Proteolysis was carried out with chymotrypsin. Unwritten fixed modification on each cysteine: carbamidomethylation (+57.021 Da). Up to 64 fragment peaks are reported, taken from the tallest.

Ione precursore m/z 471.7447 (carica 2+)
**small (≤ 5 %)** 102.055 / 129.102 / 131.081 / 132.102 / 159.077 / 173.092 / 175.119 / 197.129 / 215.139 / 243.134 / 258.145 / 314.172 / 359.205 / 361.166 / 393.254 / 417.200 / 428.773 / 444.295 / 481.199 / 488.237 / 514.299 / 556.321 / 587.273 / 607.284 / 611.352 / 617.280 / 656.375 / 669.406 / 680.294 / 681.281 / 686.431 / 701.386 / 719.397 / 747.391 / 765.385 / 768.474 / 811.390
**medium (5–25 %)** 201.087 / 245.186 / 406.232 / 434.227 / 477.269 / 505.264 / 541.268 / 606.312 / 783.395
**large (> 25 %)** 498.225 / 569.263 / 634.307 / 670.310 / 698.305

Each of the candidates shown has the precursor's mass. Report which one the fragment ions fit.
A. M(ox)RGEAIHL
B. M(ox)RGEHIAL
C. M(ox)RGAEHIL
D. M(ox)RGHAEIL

D: M(ox)RGHAEIL.

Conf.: very strong
Interpreted peaks:
* 132.102 = y1
* 245.186 = y2
* 361.166 = b3
* 498.225 = b4
* 569.263 = b5
* 698.305 = b6
* 811.390 = b7
* 434.227 = b4-64
* 481.199 = b4-17
* 505.264 = b5-64
* 634.307 = b6-64
* 680.294 = b6-18
* 681.281 = b6-17
* 747.391 = b7-64
* 541.268 = a5
* 670.310 = a6
* 783.395 = a7
* 173.092 = internal-AE-28
* 201.087 = internal-AE
* 215.139 = internal-EI-28
* 243.134 = internal-EI
* 314.172 = internal-AEI
* 102.055 = imm. E